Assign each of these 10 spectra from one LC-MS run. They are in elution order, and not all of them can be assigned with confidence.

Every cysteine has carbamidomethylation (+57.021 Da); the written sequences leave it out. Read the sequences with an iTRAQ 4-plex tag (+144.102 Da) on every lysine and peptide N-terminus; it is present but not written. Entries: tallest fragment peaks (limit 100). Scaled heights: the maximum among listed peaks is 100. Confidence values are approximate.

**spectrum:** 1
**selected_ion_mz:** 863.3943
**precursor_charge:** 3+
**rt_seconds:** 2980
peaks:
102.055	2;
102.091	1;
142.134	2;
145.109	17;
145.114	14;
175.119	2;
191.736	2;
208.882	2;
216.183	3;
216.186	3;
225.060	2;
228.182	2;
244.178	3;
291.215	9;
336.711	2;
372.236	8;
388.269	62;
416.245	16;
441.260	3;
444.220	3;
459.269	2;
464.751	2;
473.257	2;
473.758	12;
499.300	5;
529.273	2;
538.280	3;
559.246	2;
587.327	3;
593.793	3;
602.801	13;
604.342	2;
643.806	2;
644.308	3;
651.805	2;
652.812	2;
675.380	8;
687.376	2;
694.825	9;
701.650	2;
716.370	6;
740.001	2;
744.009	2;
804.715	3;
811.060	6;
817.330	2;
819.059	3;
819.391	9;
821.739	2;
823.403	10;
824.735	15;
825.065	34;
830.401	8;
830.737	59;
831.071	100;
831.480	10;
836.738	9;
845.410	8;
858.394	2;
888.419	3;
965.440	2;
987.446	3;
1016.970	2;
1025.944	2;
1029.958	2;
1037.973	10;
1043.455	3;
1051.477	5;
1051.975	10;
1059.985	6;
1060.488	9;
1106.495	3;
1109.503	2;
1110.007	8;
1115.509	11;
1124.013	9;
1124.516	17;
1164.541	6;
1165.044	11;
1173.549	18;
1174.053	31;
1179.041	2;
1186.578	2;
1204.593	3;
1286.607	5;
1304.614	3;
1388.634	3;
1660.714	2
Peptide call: VQSQEETRS[Phospho]DEEDRASEPK
Estimated confidence: 0.90
Competing matches: VQSQEET[Phospho]RSDEEDRASEPK (0.05)
The fragments leave the site open.
Calculated monoisotopic mass: 2587.1643 Da
Share of listed intensity explained: 63%
Protein: Zinc finger CCCH domain-containing protein 18 (Zc3h18, Q0P678)
Location: 56-74
Neutral mass: 2587.161 Da
Fragment ions (best match):
m/z 291.22: y_1+
m/z 388.27: y_2+
m/z 604.34: y_4+
m/z 675.38: y_5+
m/z 831.48: y_6+
m/z 416.25: y_6++
m/z 473.76: y_7++
m/z 538.28: y_8++
m/z 1204.59: y_9+
m/z 602.80: y_9++
m/z 244.18: b_1+
m/z 372.24: b_2+
m/z 459.27: b_3+
m/z 587.33: b_4+
m/z 716.37: b_5+
m/z 845.41: b_6+
m/z 499.30: y_3-H2O+
m/z 464.75: y_7-H2O++
m/z 529.27: y_8-H2O++
m/z 1186.58: y_9-H2O+
m/z 593.79: y_9-H2O++
m/z 651.81: y_10-NH3++
m/z 1388.63: y_11-H3PO4+
m/z 694.83: y_11-H3PO4++
m/z 823.40: y_13-H3PO4++
m/z 1059.99: y_17-H3PO4++
m/z 1124.01: y_18-H3PO4++
m/z 441.26: b_3-H2O+
m/z 1286.61: b_10-H3PO4+
m/z 643.81: b_10-H3PO4++
m/z 987.45: b_16-H3PO4++
m/z 1051.98: b_17-H3PO4++
m/z 216.18: a_1+
m/z 830.74: prec-H3PO4+++
m/z 444.22: int. RASE
m/z 102.06: Imm-E
m/z 145.11: whole tag
m/z 644.31: b_10-H3PO4++ isotope
m/z 831.07: prec-H3PO4+++ isotope
m/z 1060.49: y_17-H3PO4++ isotope
m/z 1124.52: y_18-H3PO4++ isotope

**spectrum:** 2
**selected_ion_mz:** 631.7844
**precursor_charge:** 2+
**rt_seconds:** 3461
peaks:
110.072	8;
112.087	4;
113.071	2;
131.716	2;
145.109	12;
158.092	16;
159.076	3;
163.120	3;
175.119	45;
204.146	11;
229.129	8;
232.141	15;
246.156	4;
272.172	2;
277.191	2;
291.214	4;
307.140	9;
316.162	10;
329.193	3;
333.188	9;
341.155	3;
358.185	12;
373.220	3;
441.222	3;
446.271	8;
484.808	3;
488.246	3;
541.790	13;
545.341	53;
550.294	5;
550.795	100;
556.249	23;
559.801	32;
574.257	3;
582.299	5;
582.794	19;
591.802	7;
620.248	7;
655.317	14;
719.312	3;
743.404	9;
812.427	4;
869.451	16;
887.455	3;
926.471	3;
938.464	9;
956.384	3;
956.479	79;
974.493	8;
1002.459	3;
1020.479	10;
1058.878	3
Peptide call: SGS[Phospho]M[Oxidation]DVISAR
Estimated confidence: 0.98
Competing matches: none in contention
Calculated monoisotopic mass: 1261.5496 Da
Share of listed intensity explained: 39%
Protein: Protein Shroom3 (Shroom3, Q9QXN0)
Location: 283-292
Neutral mass: 1261.554 Da
Fragment ions:
m/z 175.12: y_1+
m/z 246.16: y_2+
m/z 333.19: y_3+
m/z 446.27: y_4+
m/z 545.34: y_5+
m/z 232.14: b_1+
m/z 158.09: y_1-NH3+
m/z 229.13: y_2-NH3+
m/z 316.16: y_3-NH3+
m/z 743.40: y_7-CH4SO+
m/z 956.38: y_8-H2O+
m/z 358.19: b_3-H3PO4+
m/z 620.25: b_5-H3PO4+
m/z 719.31: b_6-H3PO4+
m/z 204.15: a_1+
m/z 582.79: prec-H3PO4++
m/z 112.09: Imm-R-NH3
m/z 145.11: whole tag

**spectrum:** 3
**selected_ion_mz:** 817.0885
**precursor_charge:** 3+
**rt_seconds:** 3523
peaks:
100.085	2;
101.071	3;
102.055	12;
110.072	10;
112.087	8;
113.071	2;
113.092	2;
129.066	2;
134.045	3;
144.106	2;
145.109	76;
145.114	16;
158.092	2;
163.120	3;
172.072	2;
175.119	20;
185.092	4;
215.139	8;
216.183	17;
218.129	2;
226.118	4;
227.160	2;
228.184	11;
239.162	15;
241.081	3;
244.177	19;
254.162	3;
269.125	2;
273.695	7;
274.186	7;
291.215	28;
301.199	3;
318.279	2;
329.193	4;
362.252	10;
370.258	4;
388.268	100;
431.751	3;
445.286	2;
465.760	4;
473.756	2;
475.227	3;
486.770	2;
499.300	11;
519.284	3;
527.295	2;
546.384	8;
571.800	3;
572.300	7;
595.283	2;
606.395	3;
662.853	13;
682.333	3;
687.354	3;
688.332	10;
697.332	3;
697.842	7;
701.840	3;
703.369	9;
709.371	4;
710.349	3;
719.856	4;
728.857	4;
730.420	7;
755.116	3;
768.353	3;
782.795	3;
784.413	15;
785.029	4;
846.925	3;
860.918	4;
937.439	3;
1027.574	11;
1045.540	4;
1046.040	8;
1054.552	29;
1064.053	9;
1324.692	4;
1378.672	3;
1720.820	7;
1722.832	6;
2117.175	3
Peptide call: VPGNSSKS[Phospho]PRPEDNVEPK
Estimated confidence: 0.70
Competing matches: VPGNS[Phospho]SKSPRPEDNVEPK (0.10); VPGNSS[Phospho]KSPRPEDNVEPK (0.10)
The fragments leave the site open.
Protein: Protein Shroom2 (Shroom2, A2ALU4)
Location: 278-295
Neutral mass: 2448.244 Da
Fragment ions (best match):
m/z 291.22: y_1+
m/z 388.27: y_2+
m/z 730.42: y_5+
m/z 1324.69: y_10+
m/z 662.85: y_10++
m/z 244.18: b_1+
m/z 274.19: y_1-NH3+
m/z 499.30: y_3-H2O+
m/z 1054.55: y_17-H3PO4++
m/z 1027.57: b_8-H3PO4+
m/z 216.18: a_1+
m/z 370.26: a_3+
m/z 269.13: int. PGN
m/z 595.28: int. PRPED
m/z 102.06: Imm-E
m/z 112.09: Imm-R-NH3
m/z 145.11: whole tag

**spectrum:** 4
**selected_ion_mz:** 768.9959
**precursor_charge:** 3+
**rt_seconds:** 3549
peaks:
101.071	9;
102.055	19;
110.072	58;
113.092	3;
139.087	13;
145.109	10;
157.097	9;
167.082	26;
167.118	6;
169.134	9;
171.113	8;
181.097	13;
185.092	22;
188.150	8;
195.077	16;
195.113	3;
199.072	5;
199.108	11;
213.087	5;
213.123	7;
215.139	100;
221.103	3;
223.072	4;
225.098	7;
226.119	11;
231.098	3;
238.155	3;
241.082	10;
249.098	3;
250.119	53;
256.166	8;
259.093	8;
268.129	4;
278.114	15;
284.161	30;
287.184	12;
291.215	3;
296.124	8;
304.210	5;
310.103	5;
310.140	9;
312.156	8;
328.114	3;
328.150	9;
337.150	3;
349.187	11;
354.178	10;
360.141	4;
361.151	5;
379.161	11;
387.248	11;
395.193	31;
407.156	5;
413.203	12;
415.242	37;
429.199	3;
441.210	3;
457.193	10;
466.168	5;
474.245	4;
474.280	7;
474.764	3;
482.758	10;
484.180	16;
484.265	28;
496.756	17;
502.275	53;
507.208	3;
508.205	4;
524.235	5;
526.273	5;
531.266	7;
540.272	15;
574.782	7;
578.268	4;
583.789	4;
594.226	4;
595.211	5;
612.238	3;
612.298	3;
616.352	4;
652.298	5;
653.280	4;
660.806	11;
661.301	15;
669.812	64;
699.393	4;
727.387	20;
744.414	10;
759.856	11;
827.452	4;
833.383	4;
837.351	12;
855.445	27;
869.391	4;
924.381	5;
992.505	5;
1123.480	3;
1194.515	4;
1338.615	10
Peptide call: AAQSPQQHSSGDPTEEES[Phospho]PV
Estimated confidence: 0.98
Competing matches: none in contention
Calculated monoisotopic mass: 2303.9665 Da
Share of listed intensity explained: 68%
Protein: Monocarboxylate transporter 1 (Slc16a1, P53986)
Location: 474-493
Neutral mass: 2303.966 Da
Fragment ions:
m/z 215.14: y_2+
m/z 287.18: b_2+
m/z 415.24: b_3+
m/z 502.28: b_4+
m/z 727.39: b_6+
m/z 855.45: b_7+
m/z 992.51: b_8+
m/z 496.76: b_8++
m/z 540.27: b_9++
m/z 583.79: b_10++
m/z 612.30: b_11++
m/z 1338.62: b_12+
m/z 669.81: b_12++
m/z 833.38: b_15++
m/z 284.16: y_3-H3PO4+
m/z 413.20: y_4-H3PO4+
m/z 869.39: y_8-H3PO4+
m/z 484.27: b_4-H2O+
m/z 531.27: b_9-H2O++
m/z 574.78: b_10-H2O++
m/z 660.81: b_12-H2O++
m/z 661.30: b_12-NH3++
m/z 759.86: b_14-H2O++
m/z 188.15: a_1+
m/z 387.25: a_3+
m/z 474.28: a_4+
m/z 699.39: a_6+
m/z 827.45: a_7+
m/z 157.10: int. SP-CO
m/z 167.08: int. SP-H2O
m/z 171.11: int. PT-CO
m/z 181.10: int. PT-H2O
m/z 185.09: int. SP
m/z 199.11: int. PT
m/z 213.09: int. DP
m/z 225.10: int. HS
m/z 226.12: int. PQ
m/z 231.10: int. TE
m/z 241.08: int. EE-H2O
m/z 259.09: int. EE
m/z 310.14: int. PTE-H2O
m/z 328.15: int. PTE
m/z 354.18: int. PQQ
m/z 360.14: int. TEE
m/z 441.21: int. QSPQ
m/z 457.19: int. PTEE
m/z 578.27: int. PQQHS
m/z 101.07: Imm-Q
m/z 102.06: Imm-E
m/z 110.07: Imm-H
m/z 145.11: whole tag

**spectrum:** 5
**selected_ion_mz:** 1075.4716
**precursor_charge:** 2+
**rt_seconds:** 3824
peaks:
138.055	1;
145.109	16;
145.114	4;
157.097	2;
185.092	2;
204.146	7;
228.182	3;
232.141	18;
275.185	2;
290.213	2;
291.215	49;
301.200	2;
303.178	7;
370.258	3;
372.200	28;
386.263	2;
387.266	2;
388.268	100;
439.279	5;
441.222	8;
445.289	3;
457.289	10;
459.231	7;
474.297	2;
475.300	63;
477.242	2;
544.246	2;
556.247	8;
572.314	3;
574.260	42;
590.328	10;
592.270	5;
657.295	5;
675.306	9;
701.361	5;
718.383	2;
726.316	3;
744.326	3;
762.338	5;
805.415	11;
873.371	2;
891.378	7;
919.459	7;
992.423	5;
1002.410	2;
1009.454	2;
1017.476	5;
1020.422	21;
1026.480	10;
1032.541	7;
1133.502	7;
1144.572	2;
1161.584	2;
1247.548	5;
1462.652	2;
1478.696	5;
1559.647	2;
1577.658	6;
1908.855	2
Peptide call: SASSDT[Phospho]SEELNSQDSPK
Estimated confidence: 0.60
Competing matches: SASSDTS[Phospho]EELNSQDSPK (0.25); SAS[Phospho]SDTSEELNSQDSPK (0.05)
The fragments leave the site open.
Protein: Na(+)/H(+) exchange regulatory cofactor NHE-RF1 (Nherf1, P70441)
Location: 283-299
Neutral mass: 2148.929 Da
Fragment ions (best match):
m/z 291.22: y_1+
m/z 388.27: y_2+
m/z 475.30: y_3+
m/z 590.33: y_4+
m/z 718.38: y_5+
m/z 805.42: y_6+
m/z 919.46: y_7+
m/z 1032.54: y_8+
m/z 1161.58: y_9+
m/z 232.14: b_1+
m/z 303.18: b_2+
m/z 477.24: b_4+
m/z 592.27: b_5+
m/z 370.26: y_2-H2O+
m/z 457.29: y_3-H2O+
m/z 572.31: y_4-H2O+
m/z 701.36: y_5-NH3+
m/z 372.20: b_3-H2O+
m/z 459.23: b_4-H2O+
m/z 574.26: b_5-H2O+
m/z 675.31: b_6-H3PO4+
m/z 762.34: b_7-H3PO4+
m/z 891.38: b_8-H3PO4+
m/z 1020.42: b_9-H3PO4+
m/z 1133.50: b_10-H3PO4+
m/z 1247.55: b_11-H3PO4+
m/z 1462.65: b_13-H3PO4+
m/z 1577.66: b_14-H3PO4+
m/z 204.15: a_1+
m/z 275.19: a_2+
m/z 1026.48: prec-H3PO4++
m/z 157.10: int. SP-CO
m/z 185.09: int. SP
m/z 145.11: whole tag

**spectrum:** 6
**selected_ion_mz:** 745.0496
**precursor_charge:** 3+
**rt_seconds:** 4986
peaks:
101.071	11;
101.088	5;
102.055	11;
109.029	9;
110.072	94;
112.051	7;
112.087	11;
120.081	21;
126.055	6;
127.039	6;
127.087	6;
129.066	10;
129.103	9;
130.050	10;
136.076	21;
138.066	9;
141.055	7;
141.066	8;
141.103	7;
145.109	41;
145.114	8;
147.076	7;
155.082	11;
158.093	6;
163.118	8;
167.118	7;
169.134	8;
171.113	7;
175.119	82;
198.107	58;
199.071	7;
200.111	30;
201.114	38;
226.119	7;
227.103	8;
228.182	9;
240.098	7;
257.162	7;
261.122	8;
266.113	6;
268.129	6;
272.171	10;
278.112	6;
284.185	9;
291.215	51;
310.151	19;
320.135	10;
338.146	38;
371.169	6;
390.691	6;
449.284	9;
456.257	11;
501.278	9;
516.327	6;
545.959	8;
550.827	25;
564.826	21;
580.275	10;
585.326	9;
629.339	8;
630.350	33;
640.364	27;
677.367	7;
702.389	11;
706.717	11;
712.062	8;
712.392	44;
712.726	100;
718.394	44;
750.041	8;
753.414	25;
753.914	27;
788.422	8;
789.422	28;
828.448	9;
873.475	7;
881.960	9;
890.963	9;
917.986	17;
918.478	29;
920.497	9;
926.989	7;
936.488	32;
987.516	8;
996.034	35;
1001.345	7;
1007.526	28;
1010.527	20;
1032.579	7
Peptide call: RPYS[Phospho]PEKAFSSNQVVR
Estimated confidence: 0.99
Competing matches: none in contention
Calculated monoisotopic mass: 2232.1296 Da
Share of listed intensity explained: 42%
Protein: Nuclear cap-binding protein subunit 3 (Ncbp3, Q8BZR9)
Location: 492-507
Neutral mass: 2232.127 Da
Fragment ions:
m/z 175.12: y_1+
m/z 702.39: y_6+
m/z 789.42: y_7+
m/z 936.49: y_8+
m/z 1007.53: y_9+
m/z 640.36: y_10++
m/z 753.41: y_12++
m/z 158.09: y_1-NH3+
m/z 257.16: y_2-NH3+
m/z 918.48: y_8-H2O+
m/z 917.99: y_15-H3PO4++
m/z 630.35: b_4-H3PO4+
m/z 564.83: b_7-H3PO4++
m/z 881.96: b_13-H3PO4++
m/z 712.39: prec-H3PO4+++
m/z 101.07: Imm-Q
m/z 102.06: Imm-E
m/z 112.09: Imm-R-NH3
m/z 120.08: Imm-F
m/z 136.08: Imm-Y
m/z 145.11: whole tag
m/z 712.73: prec-H3PO4+++ isotope
m/z 753.91: y_12++ isotope

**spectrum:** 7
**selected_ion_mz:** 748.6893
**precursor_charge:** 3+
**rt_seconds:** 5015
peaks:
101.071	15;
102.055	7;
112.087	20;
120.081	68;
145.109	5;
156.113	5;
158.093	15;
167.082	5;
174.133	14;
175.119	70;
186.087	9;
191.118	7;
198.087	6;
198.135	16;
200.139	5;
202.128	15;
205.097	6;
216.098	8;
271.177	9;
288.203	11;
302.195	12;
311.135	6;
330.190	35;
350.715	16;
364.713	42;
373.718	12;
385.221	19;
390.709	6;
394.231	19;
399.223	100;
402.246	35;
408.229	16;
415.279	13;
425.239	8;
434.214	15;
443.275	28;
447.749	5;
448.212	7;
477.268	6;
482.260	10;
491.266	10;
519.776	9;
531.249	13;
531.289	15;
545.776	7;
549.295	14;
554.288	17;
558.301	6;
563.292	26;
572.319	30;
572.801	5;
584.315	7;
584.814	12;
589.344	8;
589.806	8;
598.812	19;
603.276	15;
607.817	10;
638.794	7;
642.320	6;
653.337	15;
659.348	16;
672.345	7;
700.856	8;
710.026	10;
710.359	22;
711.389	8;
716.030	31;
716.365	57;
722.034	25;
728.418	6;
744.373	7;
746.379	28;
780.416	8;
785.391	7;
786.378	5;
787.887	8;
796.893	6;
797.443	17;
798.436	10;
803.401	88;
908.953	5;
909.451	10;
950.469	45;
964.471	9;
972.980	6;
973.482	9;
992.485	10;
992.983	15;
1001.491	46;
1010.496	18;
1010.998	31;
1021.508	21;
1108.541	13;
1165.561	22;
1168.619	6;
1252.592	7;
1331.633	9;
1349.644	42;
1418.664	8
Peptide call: GQLERS[Phospho]PSGSAFGSQENLR
Estimated confidence: 0.99
Competing matches: none in contention
Calculated monoisotopic mass: 2243.0454 Da
Share of listed intensity explained: 71%
Protein: Dedicator of cytokinesis protein 7 (Dock7, Q8R1A4)
Location: 1415-1433
Neutral mass: 2243.046 Da
Fragment ions:
m/z 175.12: y_1+
m/z 288.20: y_2+
m/z 402.25: y_3+
m/z 531.29: y_4+
m/z 659.35: y_5+
m/z 746.38: y_6+
m/z 803.40: y_7+
m/z 950.47: y_8+
m/z 1021.51: y_9+
m/z 1108.54: y_10+
m/z 1165.56: y_11+
m/z 1252.59: y_12+
m/z 1349.64: y_13+
m/z 202.13: b_1+
m/z 330.19: b_2+
m/z 443.28: b_3+
m/z 572.32: b_4+
m/z 728.42: b_5+
m/z 364.71: b_5++
m/z 448.21: b_6++
m/z 158.09: y_1-NH3+
m/z 271.18: y_2-NH3+
m/z 385.22: y_3-NH3+
m/z 642.32: y_5-NH3+
m/z 785.39: y_7-H2O+
m/z 786.38: y_7-NH3+
m/z 1331.63: y_13-H2O+
m/z 1418.66: y_14-H3PO4+
m/z 787.89: y_15-H3PO4++
m/z 908.95: y_17-H3PO4++
m/z 972.98: y_18-H3PO4++
m/z 711.39: b_5-NH3+
m/z 797.44: b_6-H3PO4+
m/z 399.22: b_6-H3PO4++
m/z 447.75: b_7-H3PO4++
m/z 491.27: b_8-H3PO4++
m/z 531.25: b_8-H2O++
m/z 519.78: b_9-H3PO4++
m/z 563.29: b_10-H3PO4++
m/z 603.28: b_10-H2O++
m/z 598.81: b_11-H3PO4++
m/z 638.79: b_11-H2O++
m/z 672.35: b_12-H3PO4++
m/z 700.86: b_13-H3PO4++
m/z 744.37: b_14-H3PO4++
m/z 174.13: a_1+
m/z 302.20: a_2+
m/z 415.28: a_3+
m/z 716.03: prec-H3PO4+++
m/z 198.09: int. SQ-H2O
m/z 205.10: int. FG
m/z 216.10: int. SQ
m/z 101.07: Imm-Q
m/z 102.06: Imm-E
m/z 112.09: Imm-R-NH3
m/z 120.08: Imm-F
m/z 145.11: whole tag
m/z 716.37: prec-H3PO4+++ isotope
m/z 909.45: y_17-H3PO4++ isotope
m/z 973.48: y_18-H3PO4++ isotope

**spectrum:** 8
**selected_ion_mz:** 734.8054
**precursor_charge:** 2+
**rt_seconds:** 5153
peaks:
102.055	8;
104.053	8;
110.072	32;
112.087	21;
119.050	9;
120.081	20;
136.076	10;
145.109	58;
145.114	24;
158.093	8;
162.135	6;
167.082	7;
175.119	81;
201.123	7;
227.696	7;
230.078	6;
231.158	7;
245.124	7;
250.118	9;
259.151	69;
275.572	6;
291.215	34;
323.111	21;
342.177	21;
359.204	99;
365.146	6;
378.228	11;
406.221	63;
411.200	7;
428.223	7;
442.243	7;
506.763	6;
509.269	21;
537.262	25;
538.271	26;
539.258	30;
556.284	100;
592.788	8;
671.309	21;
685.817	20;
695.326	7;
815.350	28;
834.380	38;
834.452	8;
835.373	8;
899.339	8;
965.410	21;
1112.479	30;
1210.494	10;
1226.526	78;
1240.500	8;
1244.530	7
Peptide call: NFMYDQS[Phospho]PSR
Estimated confidence: 0.99
Competing matches: none in contention
Calculated monoisotopic mass: 1467.5976 Da
Share of listed intensity explained: 66%
Protein: Nuclear distribution protein nudE homolog 1 (Nde1, Q9CZA6)
Location: 276-285
Neutral mass: 1467.596 Da
Fragment ions:
m/z 175.12: y_1+
m/z 359.20: y_3+
m/z 259.15: b_1+
m/z 406.22: b_2+
m/z 537.26: b_3+
m/z 815.35: b_5+
m/z 158.09: y_1-NH3+
m/z 245.12: y_2-NH3+
m/z 342.18: y_3-NH3+
m/z 428.22: y_4-H3PO4+
m/z 556.28: y_5-H3PO4+
m/z 671.31: y_6-H3PO4+
m/z 834.38: y_7-H3PO4+
m/z 965.41: y_8-H3PO4+
m/z 1112.48: y_9-H3PO4+
m/z 231.16: a_1+
m/z 378.23: a_2+
m/z 509.27: a_3+
m/z 685.82: prec-H3PO4++
m/z 104.05: Imm-M
m/z 112.09: Imm-R-NH3
m/z 120.08: Imm-F
m/z 136.08: Imm-Y
m/z 145.11: whole tag

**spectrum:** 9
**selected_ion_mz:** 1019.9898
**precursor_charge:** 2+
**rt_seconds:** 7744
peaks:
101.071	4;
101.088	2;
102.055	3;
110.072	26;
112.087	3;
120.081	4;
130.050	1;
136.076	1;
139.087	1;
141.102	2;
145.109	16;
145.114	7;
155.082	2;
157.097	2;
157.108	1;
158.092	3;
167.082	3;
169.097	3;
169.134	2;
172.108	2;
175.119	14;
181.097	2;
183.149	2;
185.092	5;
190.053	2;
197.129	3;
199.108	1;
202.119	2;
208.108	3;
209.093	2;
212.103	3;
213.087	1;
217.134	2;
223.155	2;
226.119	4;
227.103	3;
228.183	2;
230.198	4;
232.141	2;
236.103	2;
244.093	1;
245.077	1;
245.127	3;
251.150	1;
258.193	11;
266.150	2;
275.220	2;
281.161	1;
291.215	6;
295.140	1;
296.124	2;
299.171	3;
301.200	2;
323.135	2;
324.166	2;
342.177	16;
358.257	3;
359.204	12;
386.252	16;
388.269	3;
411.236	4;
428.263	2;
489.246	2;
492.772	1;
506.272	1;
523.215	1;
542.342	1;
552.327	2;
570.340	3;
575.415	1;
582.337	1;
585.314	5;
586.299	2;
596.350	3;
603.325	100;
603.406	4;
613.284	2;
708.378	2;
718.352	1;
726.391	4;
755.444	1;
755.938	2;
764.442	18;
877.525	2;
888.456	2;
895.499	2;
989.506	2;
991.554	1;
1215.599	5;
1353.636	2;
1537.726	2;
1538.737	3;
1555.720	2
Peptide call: LQPSSS[Phospho]PETGLDPFPSR
Estimated confidence: 0.75
Competing matches: LQPSS[Phospho]SPETGLDPFPSR (0.20)
The fragments leave the site open.
Protein: Ataxin-2-like protein (Atxn2l, Q7TQH0)
Location: 557-573
Neutral mass: 2037.965 Da
Fragment ions (best match):
m/z 175.12: y_1+
m/z 359.20: y_3+
m/z 506.27: y_4+
m/z 603.33: y_5+
m/z 718.35: y_6+
m/z 888.46: y_8+
m/z 989.51: y_9+
m/z 1215.60: y_11+
m/z 258.19: b_1+
m/z 386.25: b_2+
m/z 570.34: b_4+
m/z 157.11: y_1-H2O+
m/z 158.09: y_1-NH3+
m/z 245.13: y_2-NH3+
m/z 342.18: y_3-NH3+
m/z 489.25: y_4-NH3+
m/z 585.31: y_5-H2O+
m/z 586.30: y_5-NH3+
m/z 552.33: b_4-H2O+
m/z 726.39: b_6-H3PO4+
m/z 230.20: a_1+
m/z 358.26: a_2+
m/z 542.34: a_4+
m/z 157.10: int. PS-CO
m/z 167.08: int. PS-H2O
m/z 185.09: int. PS
m/z 199.11: int. PE-CO
m/z 209.09: int. PE-H2O
m/z 213.09: int. DP
m/z 226.12: int. QP
m/z 227.10: int. PE
m/z 613.28: int. PETGLD
m/z 101.07: Imm-Q
m/z 102.06: Imm-E
m/z 112.09: Imm-R-NH3
m/z 120.08: Imm-F
m/z 145.11: whole tag

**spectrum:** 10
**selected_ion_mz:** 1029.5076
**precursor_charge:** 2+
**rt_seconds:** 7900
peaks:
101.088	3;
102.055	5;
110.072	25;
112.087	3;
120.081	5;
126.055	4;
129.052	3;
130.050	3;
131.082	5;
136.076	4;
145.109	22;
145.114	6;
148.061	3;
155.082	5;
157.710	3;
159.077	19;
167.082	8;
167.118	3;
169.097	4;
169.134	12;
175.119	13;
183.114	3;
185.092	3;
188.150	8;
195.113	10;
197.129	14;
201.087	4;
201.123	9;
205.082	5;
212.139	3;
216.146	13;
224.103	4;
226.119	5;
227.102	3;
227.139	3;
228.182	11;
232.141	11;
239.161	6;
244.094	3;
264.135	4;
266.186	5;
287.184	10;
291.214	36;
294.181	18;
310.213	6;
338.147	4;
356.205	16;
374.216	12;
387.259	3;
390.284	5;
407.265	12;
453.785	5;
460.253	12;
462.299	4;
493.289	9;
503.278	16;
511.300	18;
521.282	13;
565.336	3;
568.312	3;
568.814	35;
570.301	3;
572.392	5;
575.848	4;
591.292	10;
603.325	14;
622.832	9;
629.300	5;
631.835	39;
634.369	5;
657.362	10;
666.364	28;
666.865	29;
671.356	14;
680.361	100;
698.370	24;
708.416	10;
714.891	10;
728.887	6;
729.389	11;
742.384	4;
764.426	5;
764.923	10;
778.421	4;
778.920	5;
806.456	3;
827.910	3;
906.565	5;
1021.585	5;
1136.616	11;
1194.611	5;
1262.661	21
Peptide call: AASFLKDDGS[Phospho]PPVLSAD
Estimated confidence: 0.99
Competing matches: none in contention
Calculated monoisotopic mass: 2056.9962 Da
Share of listed intensity explained: 45%
Protein: Serine/threonine-protein kinase RIO3 (Riok3, Q9DBU3)
Location: 503-519
Neutral mass: 2057.001 Da
Fragment ions:
m/z 205.08: y_2+
m/z 698.37: y_7+
m/z 216.15: b_1+
m/z 287.18: b_2+
m/z 374.22: b_3+
m/z 521.28: b_4+
m/z 634.37: b_5+
m/z 906.57: b_6+
m/z 1021.59: b_7+
m/z 1136.62: b_8+
m/z 568.81: b_8++
m/z 680.36: y_7-H2O+
m/z 356.21: b_3-H2O+
m/z 503.28: b_4-H2O+
m/z 1262.66: b_10-H3PO4+
m/z 631.84: b_10-H3PO4++
m/z 728.89: b_12-H3PO4++
m/z 778.42: b_13-H3PO4++
m/z 188.15: a_1+
m/z 493.29: a_4+
m/z 294.18: int. PPV
m/z 310.21: int. PVL
m/z 407.27: int. PPVL
m/z 565.34: int. PPVLSA
m/z 120.08: Imm-F
m/z 145.11: whole tag
m/z 778.92: b_13-H3PO4++ isotope

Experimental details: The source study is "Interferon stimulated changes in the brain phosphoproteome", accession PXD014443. Sampled organism(s): Mus musculus. Conditions of this sample: material: primary astrocytes; extract: singly phosphorylated peptides; fraction: 2. Enzymatic digestion was performed using trypsin. The data come from Q Exactive.